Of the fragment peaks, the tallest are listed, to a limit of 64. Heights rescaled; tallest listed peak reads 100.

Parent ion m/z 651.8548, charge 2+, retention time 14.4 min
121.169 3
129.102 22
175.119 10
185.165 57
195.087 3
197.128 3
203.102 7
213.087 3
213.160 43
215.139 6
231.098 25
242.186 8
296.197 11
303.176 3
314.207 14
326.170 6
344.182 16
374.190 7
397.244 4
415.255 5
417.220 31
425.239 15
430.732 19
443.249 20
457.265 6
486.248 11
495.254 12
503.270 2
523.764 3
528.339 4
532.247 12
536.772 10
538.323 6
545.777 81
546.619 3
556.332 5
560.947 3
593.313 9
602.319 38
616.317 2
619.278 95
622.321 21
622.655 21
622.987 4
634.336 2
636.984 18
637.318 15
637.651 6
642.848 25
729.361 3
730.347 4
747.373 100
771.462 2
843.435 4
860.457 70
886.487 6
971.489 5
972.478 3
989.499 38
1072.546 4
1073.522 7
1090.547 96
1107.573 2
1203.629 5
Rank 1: VLTELKSDNQR
Probability correct: 99%
Modified residues: none | Theoretical neutral mass: 1301.6939 Da | Matched intensity: 88% | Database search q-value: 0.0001 | Protein's organism: Homo sapiens
Peak annotations:
121.169 3 n/a
129.102 22 n/a
175.119 10 y1
185.165 57 a2
195.087 3 n/a
197.128 3 int. LT-H2O
203.102 7 int. TE-CO
213.087 3 int. TE-H2O
213.160 43 b2
215.139 6 int. LT
231.098 25 int. TE
242.186 8 int. LK
296.197 11 b3-H2O
303.176 3 y2
314.207 14 b3
326.170 6 int. LTE-H2O
344.182 16 int. LTE
374.190 7 y6(2+)
397.244 4 n/a
415.255 5 a4
417.220 31 y3
425.239 15 b4-H2O
430.732 19 y7(2+)
443.249 20 b4
457.265 6 int. LTEL
486.248 11 y8-H2O(2+)
495.254 12 y8(2+)
503.270 2 n/a
523.764 3 n/a
528.339 4 a5
532.247 12 y4
536.772 10 y9-H2O(2+)
538.323 6 b5-H2O
545.777 81 y9(2+)
546.619 3 n/a
556.332 5 b5
560.947 3 n/a
593.313 9 y10-H2O(2+)
602.319 38 y10(2+)
616.317 2 n/a
619.278 95 y5
622.321 21 n/a
622.655 21 n/a
622.987 4 n/a
634.336 2 n/a
636.984 18 n/a
637.318 15 n/a
637.651 6 n/a
642.848 25 prec-H2O(2+)
729.361 3 y6-H2O
730.347 4 y6-NH3
747.373 100 y6
771.462 2 b7
843.435 4 y7-NH3
860.457 70 y7
886.487 6 b8
971.489 5 y8-H2O
972.478 3 y8-NH3
989.499 38 y8
1072.546 4 y9-H2O
1073.522 7 y9-NH3
1090.547 96 y9
1107.573 2 n/a
1203.629 5 y10

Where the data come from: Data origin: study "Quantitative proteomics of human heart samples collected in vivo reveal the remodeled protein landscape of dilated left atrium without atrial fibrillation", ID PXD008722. Biological source: Homo sapiens. Conditions of this sample: material: right atrium biopsy; clinical group: mitral valve regurgitation; fraction: 6. The protease used was trypsin. Fragmentation by HCD; spectra measured on Q Exactive.